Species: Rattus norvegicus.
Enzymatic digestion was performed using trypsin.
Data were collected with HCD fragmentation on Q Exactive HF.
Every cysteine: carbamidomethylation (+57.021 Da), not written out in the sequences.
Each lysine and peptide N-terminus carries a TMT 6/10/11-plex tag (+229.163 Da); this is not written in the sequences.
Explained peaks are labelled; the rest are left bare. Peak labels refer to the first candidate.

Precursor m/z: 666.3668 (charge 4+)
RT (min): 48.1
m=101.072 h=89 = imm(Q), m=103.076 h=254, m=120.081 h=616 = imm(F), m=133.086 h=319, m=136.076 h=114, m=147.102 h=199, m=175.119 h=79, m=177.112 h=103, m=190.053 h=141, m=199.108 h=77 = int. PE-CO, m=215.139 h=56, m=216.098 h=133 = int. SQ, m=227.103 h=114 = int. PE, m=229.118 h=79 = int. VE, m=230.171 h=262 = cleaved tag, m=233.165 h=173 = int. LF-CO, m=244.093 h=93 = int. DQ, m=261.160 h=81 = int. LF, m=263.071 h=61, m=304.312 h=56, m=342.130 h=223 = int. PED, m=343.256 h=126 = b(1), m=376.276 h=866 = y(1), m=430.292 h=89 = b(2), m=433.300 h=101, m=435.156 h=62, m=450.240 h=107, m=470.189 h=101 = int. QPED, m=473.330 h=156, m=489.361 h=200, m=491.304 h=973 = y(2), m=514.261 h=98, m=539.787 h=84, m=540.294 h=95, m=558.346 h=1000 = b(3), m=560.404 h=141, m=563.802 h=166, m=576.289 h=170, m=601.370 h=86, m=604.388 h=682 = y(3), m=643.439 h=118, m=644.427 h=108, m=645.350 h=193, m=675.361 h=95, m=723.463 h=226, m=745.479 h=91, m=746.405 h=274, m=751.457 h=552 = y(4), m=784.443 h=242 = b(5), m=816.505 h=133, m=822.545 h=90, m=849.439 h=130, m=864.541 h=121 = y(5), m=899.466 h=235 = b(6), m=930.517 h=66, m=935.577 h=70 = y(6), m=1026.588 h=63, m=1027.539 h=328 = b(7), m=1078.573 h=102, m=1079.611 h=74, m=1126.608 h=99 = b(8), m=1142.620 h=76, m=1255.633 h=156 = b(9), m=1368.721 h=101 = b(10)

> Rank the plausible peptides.
LSQPEDQVEINTGSALFIDK
Match confidence: 0.99

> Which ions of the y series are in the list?
y1, y2, y3, y4, y5 and y6.

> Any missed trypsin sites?
Zero missed sites.

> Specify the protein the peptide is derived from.
Serine protease inhibitor A3L (Serpina3l, P05544), residues 122 to 141.

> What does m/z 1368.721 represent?
At m/z 1368.721: b(10), corresponding to the first 10 residues (LSQPEDQVEI), charge 1+.